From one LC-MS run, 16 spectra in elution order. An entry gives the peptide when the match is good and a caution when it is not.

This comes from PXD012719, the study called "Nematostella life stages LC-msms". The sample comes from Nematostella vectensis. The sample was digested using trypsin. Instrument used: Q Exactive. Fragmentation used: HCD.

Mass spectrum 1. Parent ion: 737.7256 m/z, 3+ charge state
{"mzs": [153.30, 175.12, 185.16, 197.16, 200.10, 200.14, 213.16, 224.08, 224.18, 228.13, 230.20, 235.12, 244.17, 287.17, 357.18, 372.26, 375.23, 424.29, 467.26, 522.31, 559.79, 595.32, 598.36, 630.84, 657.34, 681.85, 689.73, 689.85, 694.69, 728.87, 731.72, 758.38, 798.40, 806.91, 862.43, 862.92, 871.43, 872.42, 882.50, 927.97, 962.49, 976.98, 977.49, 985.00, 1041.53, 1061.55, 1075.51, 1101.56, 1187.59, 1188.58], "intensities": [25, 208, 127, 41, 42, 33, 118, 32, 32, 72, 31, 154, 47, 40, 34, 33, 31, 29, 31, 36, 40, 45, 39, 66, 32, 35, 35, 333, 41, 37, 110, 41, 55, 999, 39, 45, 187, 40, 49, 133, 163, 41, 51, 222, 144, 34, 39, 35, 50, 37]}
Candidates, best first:
#1 KLNLEPHPYGGYYRPLHR picked at isotope +1 (0.99)
Backbone bonds with an ion: 11 of 17
Labelled peaks: [(806.91, "y13++"), (689.85, "y11++"), (985.00, "y16++"), (175.12, "y1"), (871.43, "y14++"), (235.12, "internal PH"), (1041.53, "y17++"), (927.97, "y15++"), (731.72, "precursor-NH3+++"), (228.13, "internal LN"), (798.40, "y13-NH3++"), (862.92, "y14-NH3++"), (758.38, "y12++"), (694.69, "y17+++"), (559.79, "y9++"), (862.43, "y14-H2O++"), (598.36, "b5"), (522.31, "y4"), (1101.56, "y9-NH3"), (357.18, "internal NLE"), (1061.55, "y8"), (200.14, "internal LN-CO"), (224.18, "b2-H2O")]

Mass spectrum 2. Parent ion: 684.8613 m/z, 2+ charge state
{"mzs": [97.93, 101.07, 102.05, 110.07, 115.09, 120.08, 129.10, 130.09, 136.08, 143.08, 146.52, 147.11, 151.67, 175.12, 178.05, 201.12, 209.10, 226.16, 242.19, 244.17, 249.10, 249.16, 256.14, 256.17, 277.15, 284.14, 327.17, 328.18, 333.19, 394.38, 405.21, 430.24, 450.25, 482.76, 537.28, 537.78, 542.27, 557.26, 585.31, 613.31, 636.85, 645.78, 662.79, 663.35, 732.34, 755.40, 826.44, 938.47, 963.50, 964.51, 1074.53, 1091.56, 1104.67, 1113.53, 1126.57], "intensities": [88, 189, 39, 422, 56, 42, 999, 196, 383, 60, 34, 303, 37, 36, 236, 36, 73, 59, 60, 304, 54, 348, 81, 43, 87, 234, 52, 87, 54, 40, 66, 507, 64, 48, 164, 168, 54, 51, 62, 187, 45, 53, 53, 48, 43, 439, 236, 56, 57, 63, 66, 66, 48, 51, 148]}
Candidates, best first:
#1 YIQHAPVEPWK picked at isotope +1 (0.99)
Backbone bonds with an ion: 7 of 10
Labelled peaks: [(129.10, "y1-H2O"), (430.24, "y3"), (755.40, "y6"), (110.07, "imm H"), (136.08, "imm Y"), (249.16, "a2"), (147.11, "y1"), (826.44, "y7"), (284.14, "internal PW"), (130.09, "y1-NH3"), (101.07, "imm Q"), (613.31, "b5"), (537.78, "y9-NH3++"), (537.28, "y9-H2O++"), (277.15, "b2"), (256.14, "internal PW-CO"), (209.10, "internal HA"), (1074.53, "y9-NH3"), (405.21, "b3"), (1091.56, "y9"), (450.25, "internal IQHA"), (964.51, "y8 13C"), (963.50, "y8"), (938.47, "b8"), (542.27, "b4"), (333.19, "y2"), (102.05, "imm E")]

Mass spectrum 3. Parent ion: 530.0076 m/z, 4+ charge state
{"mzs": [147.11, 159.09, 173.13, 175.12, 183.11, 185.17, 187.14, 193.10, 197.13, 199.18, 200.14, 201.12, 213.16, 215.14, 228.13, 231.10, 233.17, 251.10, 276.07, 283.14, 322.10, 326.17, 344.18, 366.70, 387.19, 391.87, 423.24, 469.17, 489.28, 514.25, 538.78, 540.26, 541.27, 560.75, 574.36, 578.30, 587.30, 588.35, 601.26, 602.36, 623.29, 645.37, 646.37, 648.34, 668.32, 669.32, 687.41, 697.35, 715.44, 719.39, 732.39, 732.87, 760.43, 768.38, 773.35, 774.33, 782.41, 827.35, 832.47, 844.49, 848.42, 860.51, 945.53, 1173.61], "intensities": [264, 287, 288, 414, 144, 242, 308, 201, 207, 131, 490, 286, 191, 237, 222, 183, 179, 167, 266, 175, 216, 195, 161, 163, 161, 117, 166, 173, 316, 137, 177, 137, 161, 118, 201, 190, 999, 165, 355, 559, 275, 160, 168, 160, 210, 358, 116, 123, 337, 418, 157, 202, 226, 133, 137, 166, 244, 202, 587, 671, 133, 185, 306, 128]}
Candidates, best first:
#1 (+43.01)-DYFLAAGYPPDHDKHTVK (0.30)
Labelled peaks: [(587.30, "y10++"), (147.11, "y1"), (322.10, "b2"), (732.87, "y13++"), (578.30, "y10-H2O++"), (538.78, "y9++"), (469.17, "b3"), (768.38, "y14++"), (1173.61, "y10"), (697.35, "y12++"), (391.87, "y10+++")]

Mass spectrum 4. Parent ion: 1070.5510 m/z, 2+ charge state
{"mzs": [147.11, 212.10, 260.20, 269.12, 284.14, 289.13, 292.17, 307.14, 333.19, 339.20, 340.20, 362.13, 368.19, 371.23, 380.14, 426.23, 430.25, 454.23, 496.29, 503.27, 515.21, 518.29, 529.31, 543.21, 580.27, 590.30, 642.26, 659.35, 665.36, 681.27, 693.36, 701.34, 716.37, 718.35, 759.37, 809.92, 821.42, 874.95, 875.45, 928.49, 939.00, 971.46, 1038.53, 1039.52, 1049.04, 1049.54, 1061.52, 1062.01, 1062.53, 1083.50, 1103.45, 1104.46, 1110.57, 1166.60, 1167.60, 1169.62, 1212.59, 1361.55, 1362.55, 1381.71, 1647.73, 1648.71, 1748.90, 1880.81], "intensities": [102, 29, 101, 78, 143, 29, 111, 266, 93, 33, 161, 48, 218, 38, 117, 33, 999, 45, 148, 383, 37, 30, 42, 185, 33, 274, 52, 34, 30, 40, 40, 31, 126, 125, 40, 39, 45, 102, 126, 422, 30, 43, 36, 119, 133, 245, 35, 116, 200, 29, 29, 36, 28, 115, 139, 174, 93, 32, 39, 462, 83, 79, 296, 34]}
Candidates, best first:
#1 (+43.01)-GYKPGGGVPDIQPIQSPVC(+57.02)K (0.75)
#2 GYK(+43.01)PGGGVPDIQPIQSPVC(+57.02)K (0.05)
Labelled peaks (top candidate): [(1381.71, "y12"), (928.49, "y8"), (503.27, "y4"), (1748.90, "y17"), (590.30, "y5"), (307.14, "y2"), (368.19, "internal PGGGV"), (340.20, "internal KPGG"), (875.45, "y17++ 13C"), (718.35, "y6"), (1039.52, "y9-NH3"), (292.17, "internal YK"), (874.95, "y17++"), (147.11, "y1"), (1212.59, "b12"), (269.12, "internal PGGG"), (454.23, "internal PDIQ"), (971.46, "b10"), (759.37, "b8"), (1038.53, "y9-H2O"), (339.20, "internal IQP"), (426.23, "internal PIQS"), (701.34, "y6-NH3"), (939.00, "y18++"), (289.13, "y2-H2O"), (212.10, "internal PGG")]

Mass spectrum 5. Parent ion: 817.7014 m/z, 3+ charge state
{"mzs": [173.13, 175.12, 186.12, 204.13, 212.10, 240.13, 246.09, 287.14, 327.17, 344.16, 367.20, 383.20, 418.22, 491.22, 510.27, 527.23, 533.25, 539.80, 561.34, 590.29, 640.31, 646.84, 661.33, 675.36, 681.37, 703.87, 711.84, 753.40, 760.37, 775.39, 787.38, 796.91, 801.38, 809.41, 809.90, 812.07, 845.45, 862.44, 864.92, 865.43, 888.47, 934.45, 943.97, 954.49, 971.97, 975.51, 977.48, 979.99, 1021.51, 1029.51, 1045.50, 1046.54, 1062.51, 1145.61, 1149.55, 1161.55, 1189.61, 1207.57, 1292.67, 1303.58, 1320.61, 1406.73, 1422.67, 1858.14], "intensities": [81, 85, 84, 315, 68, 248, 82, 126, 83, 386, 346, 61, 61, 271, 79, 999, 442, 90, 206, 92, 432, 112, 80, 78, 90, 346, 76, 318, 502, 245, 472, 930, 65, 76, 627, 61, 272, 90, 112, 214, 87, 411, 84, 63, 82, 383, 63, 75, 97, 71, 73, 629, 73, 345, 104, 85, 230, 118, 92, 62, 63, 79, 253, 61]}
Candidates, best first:
#1 GTVSMANNGPNSNGSQFFIC(+57.02)YGK picked at isotope +1 (0.80)
#2 GTVSMANN(+0.98)GPNSNGSQFFIC(+57.02)YGK (0.05)
Labelled peaks (top candidate): [(527.23, "y4"), (787.38, "y6"), (640.31, "y5"), (934.45, "y7"), (367.20, "y3"), (204.13, "y2"), (240.13, "b3-H2O"), (1149.55, "y9"), (186.12, "y2-H2O"), (327.17, "b4-H2O"), (1062.51, "y8"), (1320.61, "y11"), (1303.58, "y11-NH3")]

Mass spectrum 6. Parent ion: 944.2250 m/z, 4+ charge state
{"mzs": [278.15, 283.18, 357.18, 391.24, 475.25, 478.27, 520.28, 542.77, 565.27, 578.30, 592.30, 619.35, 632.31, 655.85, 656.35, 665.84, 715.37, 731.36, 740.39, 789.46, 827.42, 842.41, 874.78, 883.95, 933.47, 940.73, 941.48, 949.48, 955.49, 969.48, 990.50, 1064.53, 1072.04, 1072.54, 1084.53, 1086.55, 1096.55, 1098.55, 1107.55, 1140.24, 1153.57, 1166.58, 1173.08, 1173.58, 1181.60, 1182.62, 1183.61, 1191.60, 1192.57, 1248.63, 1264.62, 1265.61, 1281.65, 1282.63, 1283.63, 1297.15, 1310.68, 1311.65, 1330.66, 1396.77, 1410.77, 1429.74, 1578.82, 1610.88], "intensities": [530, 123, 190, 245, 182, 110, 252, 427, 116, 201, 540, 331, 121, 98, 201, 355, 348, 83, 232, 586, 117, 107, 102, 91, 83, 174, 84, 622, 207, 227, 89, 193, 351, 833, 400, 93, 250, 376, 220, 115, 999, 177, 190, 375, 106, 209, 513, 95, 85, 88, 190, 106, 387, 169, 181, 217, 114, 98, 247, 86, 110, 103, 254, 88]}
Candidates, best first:
#1 IENPK(+57.02)TSQEVFVMAPHSKDPSIQGFC(+57.02)GIVEIMK (0.70)
Labelled peaks: [(1153.57, "y10"), (1072.54, "y19++ 13C"), (949.48, "y8"), (789.46, "y7"), (592.30, "b10++"), (278.15, "y2"), (1183.61, "b10"), (542.77, "b9++"), (1084.53, "b9"), (1281.65, "y11"), (1098.55, "b19++"), (1173.58, "y21++ 13C"), (665.84, "b11++"), (1072.04, "y19++"), (715.37, "b12++"), (619.35, "y5"), (1578.82, "y14"), (520.28, "y4"), (1096.55, "y9"), (1330.66, "b11"), (391.24, "y3"), (740.39, "b6"), (1107.55, "y20++"), (955.49, "b8"), (1173.08, "y21++"), (1264.62, "y11-NH3"), (357.18, "b3"), (475.25, "y8++"), (1166.58, "b10-NH3"), (283.18, "internal PK(+57.02)"), (632.31, "y11-H2O++"), (827.42, "b7"), (565.27, "internal PHSKD"), (1429.74, "b12"), (933.47, "b16++")]

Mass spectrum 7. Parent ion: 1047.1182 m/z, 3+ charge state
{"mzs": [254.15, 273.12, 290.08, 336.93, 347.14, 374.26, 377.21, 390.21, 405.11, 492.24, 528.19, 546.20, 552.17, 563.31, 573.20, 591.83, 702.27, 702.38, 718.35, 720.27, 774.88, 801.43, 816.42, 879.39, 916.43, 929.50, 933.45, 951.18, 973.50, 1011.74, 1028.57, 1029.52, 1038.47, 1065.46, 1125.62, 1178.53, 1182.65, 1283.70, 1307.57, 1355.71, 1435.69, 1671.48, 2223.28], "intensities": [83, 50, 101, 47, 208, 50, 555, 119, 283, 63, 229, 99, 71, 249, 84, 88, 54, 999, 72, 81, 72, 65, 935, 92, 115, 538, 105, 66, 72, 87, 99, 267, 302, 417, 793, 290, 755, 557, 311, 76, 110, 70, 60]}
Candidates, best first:
#1 SVC(+57.02)EDFC(+57.02)C(+57.02)SGESYSNATGPVLNPLDTTR picked at isotope +3 (0.90)
Backbone bonds with an ion: 10 of 27
Labelled peaks: [(702.38, "y6"), (816.42, "y7"), (1125.62, "y10"), (1182.65, "y11"), (1283.70, "y12"), (377.21, "y3"), (929.50, "y8"), (405.11, "internal C(+57.02)ED"), (563.31, "y10++"), (347.14, "b3"), (290.08, "internal C(+57.02)E"), (1028.57, "y9"), (591.83, "y11++"), (573.20, "b5-H2O"), (254.15, "internal GPV"), (720.27, "b6-H2O"), (552.17, "internal C(+57.02)EDF"), (492.24, "y4"), (273.12, "internal SNA")]

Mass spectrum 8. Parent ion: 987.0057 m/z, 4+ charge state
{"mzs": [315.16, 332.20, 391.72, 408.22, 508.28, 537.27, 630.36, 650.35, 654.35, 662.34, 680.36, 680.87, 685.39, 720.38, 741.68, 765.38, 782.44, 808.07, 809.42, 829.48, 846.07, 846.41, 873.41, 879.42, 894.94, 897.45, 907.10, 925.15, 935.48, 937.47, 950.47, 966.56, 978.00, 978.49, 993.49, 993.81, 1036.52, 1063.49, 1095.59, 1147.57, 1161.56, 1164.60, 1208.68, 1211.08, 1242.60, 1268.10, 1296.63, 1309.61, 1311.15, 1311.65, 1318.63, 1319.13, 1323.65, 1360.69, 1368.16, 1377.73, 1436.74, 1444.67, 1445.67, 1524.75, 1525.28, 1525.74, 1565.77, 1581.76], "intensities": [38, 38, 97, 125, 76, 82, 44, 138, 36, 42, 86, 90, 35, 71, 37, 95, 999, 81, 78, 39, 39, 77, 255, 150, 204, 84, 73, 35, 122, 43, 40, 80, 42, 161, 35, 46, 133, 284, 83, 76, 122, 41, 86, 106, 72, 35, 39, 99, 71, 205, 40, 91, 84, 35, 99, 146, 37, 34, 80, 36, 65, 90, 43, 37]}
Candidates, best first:
#1 RRPLNHEVSAVYDC(+57.02)SPEDPVVNTVLEAIPPEALQK picked at isotope +2 (0.90)
Backbone bonds with an ion: 13 of 34
Labelled peaks: [(782.44, "y7"), (1063.49, "b18++"), (879.42, "b23+++"), (1161.56, "b20++"), (1211.08, "b21++"), (1368.16, "b24++"), (1309.61, "b23-H2O++"), (391.72, "y7++"), (1319.13, "b23++ 13C"), (1208.68, "y11"), (1095.59, "y10"), (966.56, "y9"), (508.28, "internal PPEAL"), (630.36, "b11++"), (1318.63, "b23++"), (315.16, "internal VNT"), (741.68, "b19+++"), (1524.75, "b27++"), (685.39, "y6"), (1268.10, "b22++")]

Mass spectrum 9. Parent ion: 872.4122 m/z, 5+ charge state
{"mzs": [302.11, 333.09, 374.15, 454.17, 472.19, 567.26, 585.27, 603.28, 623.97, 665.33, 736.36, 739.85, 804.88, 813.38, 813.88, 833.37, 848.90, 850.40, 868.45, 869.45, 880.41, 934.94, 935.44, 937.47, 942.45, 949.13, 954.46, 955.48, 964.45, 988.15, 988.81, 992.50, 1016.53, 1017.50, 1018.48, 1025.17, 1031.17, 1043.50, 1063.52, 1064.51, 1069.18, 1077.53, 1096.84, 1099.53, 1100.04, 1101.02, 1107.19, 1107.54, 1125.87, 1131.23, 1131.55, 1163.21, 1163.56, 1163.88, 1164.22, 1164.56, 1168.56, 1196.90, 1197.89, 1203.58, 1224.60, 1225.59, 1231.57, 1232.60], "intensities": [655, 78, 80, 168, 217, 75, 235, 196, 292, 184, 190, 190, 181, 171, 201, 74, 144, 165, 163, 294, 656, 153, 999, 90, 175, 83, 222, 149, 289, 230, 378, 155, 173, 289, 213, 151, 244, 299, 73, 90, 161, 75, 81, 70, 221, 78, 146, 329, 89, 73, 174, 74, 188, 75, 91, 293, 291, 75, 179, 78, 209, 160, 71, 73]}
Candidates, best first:
#1 DWSTLFTNANDQTNEGIIHNTLPFFSVQFHPEHMGGPR picked at isotope +3 (0.20)
#2 DWSTLFTNAN(+0.98)DQTNEGIIHNTLPFFSVQFHPEHMGGPR picked at isotope +2 (0.20)
#3 DWSTLFTNANDQTN(+0.98)EGIIHNTLPFFSVQFHPEHMGGPR picked at isotope +2 (0.20)
#4 DWSTLFTN(+0.98)ANDQTNEGIIHNTLPFFSVQFHPEHMGGPR picked at isotope +2 (0.20)
Labelled peaks (top candidate): [(935.44, "y16++"), (880.41, "y8"), (302.11, "b2"), (623.97, "y16+++"), (585.27, "b5-H2O"), (988.15, "y26+++"), (954.46, "y25+++"), (1100.04, "y19++ 13C"), (472.19, "b4-H2O"), (1224.60, "y21++"), (813.88, "y14++ 13C"), (603.28, "b5"), (739.85, "y13++"), (813.38, "y14++"), (1069.18, "y28+++"), (1107.19, "y29+++"), (1099.53, "y19++")]

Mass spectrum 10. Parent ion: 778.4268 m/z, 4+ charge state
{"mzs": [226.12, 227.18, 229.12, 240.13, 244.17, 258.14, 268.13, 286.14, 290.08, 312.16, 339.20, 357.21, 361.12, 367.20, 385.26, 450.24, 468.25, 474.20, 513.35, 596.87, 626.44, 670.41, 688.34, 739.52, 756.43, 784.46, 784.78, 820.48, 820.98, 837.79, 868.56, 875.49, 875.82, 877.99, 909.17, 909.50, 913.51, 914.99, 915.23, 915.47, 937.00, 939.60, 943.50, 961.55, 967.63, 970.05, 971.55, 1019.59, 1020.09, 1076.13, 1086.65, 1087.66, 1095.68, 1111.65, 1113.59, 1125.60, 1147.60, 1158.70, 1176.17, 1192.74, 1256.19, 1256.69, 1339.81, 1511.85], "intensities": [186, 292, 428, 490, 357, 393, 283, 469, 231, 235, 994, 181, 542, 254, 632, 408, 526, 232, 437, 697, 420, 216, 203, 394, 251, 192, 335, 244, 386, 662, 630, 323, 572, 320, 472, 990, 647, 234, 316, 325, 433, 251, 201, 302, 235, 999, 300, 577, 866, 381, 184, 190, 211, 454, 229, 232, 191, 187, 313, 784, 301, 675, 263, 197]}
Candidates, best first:
#1 EVGVTLC(+57.02)EALVLADKGDFPGAVELLKPIR picked at isotope +1 (0.99)
Backbone bonds with an ion: 22 of 28
Labelled peaks: [(970.05, "y18++"), (1020.09, "y19++ 13C"), (1192.74, "y11"), (596.87, "y11++"), (1256.69, "y23++ 13C"), (837.79, "y23+++"), (913.51, "y17++"), (385.26, "y3"), (868.56, "y7"), (1019.59, "y19++"), (875.82, "y24+++ 13C"), (361.12, "internal C(+57.02)EA"), (468.25, "b5-H2O"), (286.14, "b3"), (1111.65, "y21++"), (513.35, "y4"), (229.12, "b2"), (626.44, "y5"), (739.52, "y6"), (258.14, "a3"), (820.98, "y15++ 13C"), (1076.13, "y20++"), (875.49, "y24+++"), (877.99, "y16++"), (1176.17, "y22++"), (961.55, "y18-NH3++"), (1256.19, "y23++"), (227.18, "internal LL"), (268.13, "b3-H2O"), (1339.81, "y12"), (367.20, "b4-H2O"), (756.43, "y14++"), (820.48, "y15++"), (967.63, "y8"), (474.20, "internal LC(+57.02)EA"), (290.08, "internal C(+57.02)E"), (670.41, "y12++"), (1095.68, "y10"), (1511.85, "y14"), (784.46, "y22+++"), (226.12, "internal PGA"), (357.21, "internal VGVT")]

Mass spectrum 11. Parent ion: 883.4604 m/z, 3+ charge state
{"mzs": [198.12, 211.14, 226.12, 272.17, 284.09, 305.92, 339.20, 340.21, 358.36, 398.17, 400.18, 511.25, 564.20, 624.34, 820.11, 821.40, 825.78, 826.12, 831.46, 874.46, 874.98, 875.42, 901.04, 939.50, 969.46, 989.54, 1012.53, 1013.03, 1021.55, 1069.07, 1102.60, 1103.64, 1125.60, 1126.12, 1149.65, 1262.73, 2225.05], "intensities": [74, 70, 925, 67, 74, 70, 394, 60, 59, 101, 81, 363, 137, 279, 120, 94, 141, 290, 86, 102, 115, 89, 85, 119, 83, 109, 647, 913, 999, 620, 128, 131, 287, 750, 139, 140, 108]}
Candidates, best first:
#1 GDPQLLFEDIQELKPTFFASVPR picked at isotope +1 (0.70)
#2 GDPQLLFEDIQ(+0.98)ELKPTFFASVPR (0.15)
Labelled peaks (top candidate): [(1021.55, "y9"), (226.12, "internal PQ"), (1013.03, "y17++ 13C"), (1126.12, "y19++ 13C"), (1012.53, "y17++"), (1069.07, "y18++"), (339.20, "internal PQL"), (511.25, "b5"), (826.12, "y21+++ 13C"), (1125.60, "y19++"), (624.34, "b6"), (825.78, "y21+++"), (1262.73, "y11"), (1149.65, "y10"), (398.17, "b4"), (198.12, "internal PQ-CO"), (272.17, "y2")]

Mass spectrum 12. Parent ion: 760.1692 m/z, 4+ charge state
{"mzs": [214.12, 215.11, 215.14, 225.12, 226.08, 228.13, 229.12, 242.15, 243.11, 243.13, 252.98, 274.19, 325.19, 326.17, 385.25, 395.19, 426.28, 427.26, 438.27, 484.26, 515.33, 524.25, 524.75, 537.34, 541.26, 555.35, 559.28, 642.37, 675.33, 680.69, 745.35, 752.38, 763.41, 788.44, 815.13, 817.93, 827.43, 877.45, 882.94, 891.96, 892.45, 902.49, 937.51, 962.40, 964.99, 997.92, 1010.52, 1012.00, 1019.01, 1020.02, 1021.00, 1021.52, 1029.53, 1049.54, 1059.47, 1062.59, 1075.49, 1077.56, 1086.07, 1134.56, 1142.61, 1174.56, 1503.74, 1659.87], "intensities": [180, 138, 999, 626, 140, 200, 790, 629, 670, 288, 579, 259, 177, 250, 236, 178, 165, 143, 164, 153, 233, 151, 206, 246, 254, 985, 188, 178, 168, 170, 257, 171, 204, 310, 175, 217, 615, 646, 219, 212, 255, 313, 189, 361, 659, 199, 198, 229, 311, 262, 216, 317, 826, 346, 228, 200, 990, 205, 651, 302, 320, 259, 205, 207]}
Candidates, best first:
#1 GLATLVAQLLQ(+0.98)FQEDNFGHTVAKPPLTK (0.40)
#2 GLATLVAQLLQFQEDNFGHTVAKPPLTK picked at isotope +1 (0.35)
#3 GLATLVAQLLQFQEDN(+0.98)FGHTVAKPPLTK (0.05)
#4 GLATLVAQLLQFQ(+0.98)EDNFGHTVAKPPLTK (0.05)
Labelled peaks (top candidate): [(555.35, "b6"), (1029.53, "y18++"), (964.99, "y17++"), (1086.07, "y19++"), (242.15, "b3"), (827.43, "y15++"), (1142.61, "b21++"), (537.34, "b6-H2O"), (385.25, "internal ATLV"), (882.94, "y16-NH3++"), (1021.00, "y18-NH3++"), (1077.56, "y19-NH3++"), (325.19, "b4-H2O"), (438.27, "b5-H2O")]

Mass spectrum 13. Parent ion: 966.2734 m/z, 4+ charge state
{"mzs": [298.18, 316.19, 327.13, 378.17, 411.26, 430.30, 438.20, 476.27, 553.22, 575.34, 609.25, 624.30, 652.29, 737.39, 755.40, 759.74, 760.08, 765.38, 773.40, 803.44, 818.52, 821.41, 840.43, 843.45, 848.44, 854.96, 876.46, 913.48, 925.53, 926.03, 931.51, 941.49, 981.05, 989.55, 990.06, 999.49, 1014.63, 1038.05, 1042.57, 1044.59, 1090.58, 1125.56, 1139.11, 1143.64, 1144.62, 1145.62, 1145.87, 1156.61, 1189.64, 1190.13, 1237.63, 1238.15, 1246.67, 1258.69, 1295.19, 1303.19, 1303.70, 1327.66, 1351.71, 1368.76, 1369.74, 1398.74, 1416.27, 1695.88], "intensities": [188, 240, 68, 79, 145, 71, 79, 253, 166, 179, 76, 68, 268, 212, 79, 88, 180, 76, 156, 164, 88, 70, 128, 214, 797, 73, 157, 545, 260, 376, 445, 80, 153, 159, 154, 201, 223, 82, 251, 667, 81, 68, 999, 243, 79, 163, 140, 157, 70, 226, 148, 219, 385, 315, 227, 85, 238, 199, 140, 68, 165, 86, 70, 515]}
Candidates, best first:
#1 TITLSEGAIQEILNTPSDQPDRLPEQPVFQILGLK picked at isotope +1 (0.90)
Backbone bonds with an ion: 13 of 34
Labelled peaks: [(1139.11, "y20++"), (1246.67, "y22++"), (926.03, "y16++ 13C"), (925.53, "y16++"), (316.19, "b3"), (1190.13, "y21++ 13C"), (1014.63, "y9"), (1238.15, "b23-H2O++"), (298.18, "b3-H2O"), (760.08, "y20+++ 13C"), (1369.74, "b13"), (989.55, "y17++"), (773.40, "b8"), (981.05, "y17-NH3++"), (1237.63, "y22-H2O++"), (411.26, "b4-H2O"), (1351.71, "b13-H2O"), (759.74, "y20+++"), (818.52, "y7"), (1303.19, "y23++"), (1038.05, "y18-H2O++"), (1090.58, "y19++"), (755.40, "b8-H2O"), (430.30, "y4"), (1189.64, "y21++"), (1368.76, "y12"), (1125.56, "b11-H2O")]

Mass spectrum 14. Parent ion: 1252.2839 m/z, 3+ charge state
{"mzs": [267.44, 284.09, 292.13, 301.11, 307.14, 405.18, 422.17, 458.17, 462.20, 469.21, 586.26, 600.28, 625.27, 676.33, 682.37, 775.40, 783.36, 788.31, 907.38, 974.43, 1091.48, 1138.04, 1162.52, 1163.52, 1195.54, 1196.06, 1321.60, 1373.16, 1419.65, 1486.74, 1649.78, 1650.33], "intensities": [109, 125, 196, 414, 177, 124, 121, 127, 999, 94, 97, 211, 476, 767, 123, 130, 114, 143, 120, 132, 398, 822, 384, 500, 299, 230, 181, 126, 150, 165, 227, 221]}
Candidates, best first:
#1 GVQGDPASALLELLDPEQNAGFLDHYLDVPVDMSK picked at isotope +1 (0.60)
Labelled peaks: [(462.20, "y4-H2O"), (1138.04, "y20++"), (676.33, "y6"), (301.11, "internal QGD"), (1195.54, "y21++"), (775.40, "y7"), (1373.16, "y24++"), (783.36, "b9"), (469.21, "internal PEQN")]

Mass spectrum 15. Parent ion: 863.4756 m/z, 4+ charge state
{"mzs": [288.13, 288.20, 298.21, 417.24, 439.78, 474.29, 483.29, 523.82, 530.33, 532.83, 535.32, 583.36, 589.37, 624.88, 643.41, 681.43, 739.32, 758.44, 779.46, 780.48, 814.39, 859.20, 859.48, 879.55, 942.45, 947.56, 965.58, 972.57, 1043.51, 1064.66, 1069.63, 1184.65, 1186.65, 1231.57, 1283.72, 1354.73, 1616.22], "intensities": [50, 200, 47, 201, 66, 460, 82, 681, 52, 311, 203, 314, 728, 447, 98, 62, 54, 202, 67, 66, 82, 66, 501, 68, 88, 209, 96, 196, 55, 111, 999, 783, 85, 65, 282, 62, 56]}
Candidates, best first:
#1 (+43.01)-LANKIPVVSVIAIMGTTEESAVDPLTDILELR (0.65)
Labelled peaks: [(1069.63, "y9"), (1184.65, "y10"), (589.37, "b11++"), (523.82, "b10-H2O++"), (859.48, "y7"), (474.29, "b9-H2O++"), (624.88, "b12++"), (583.36, "b5"), (532.83, "b10++"), (1283.72, "y11"), (947.56, "b9-H2O"), (535.32, "y9++"), (758.44, "y6"), (417.24, "y3"), (288.20, "y2"), (972.57, "y8"), (1064.66, "b10"), (643.41, "y5"), (965.58, "b9"), (483.29, "b9++"), (779.46, "b7"), (439.78, "b8++"), (859.20, "precursor-NH3++++"), (681.43, "b13++"), (530.33, "y4"), (298.21, "internal IAI")]

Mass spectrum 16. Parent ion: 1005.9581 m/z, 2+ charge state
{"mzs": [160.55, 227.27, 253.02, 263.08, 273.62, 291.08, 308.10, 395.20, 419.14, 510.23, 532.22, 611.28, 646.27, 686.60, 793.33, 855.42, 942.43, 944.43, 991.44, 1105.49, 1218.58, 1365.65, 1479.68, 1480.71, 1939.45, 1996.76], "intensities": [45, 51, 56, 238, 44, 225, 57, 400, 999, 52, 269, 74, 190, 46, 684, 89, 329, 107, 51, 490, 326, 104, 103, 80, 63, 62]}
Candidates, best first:
#1 C(+39.99)FQLNFIYSMLTDGYR (0.75)
Labelled peaks: [(419.14, "b3"), (793.33, "b6"), (1105.49, "y9"), (395.20, "y3"), (942.43, "y8"), (1218.58, "y10"), (532.22, "b4"), (263.08, "a2"), (291.08, "b2"), (646.27, "b5"), (1365.65, "y11"), (1479.68, "y12"), (611.28, "y5"), (510.23, "y4")]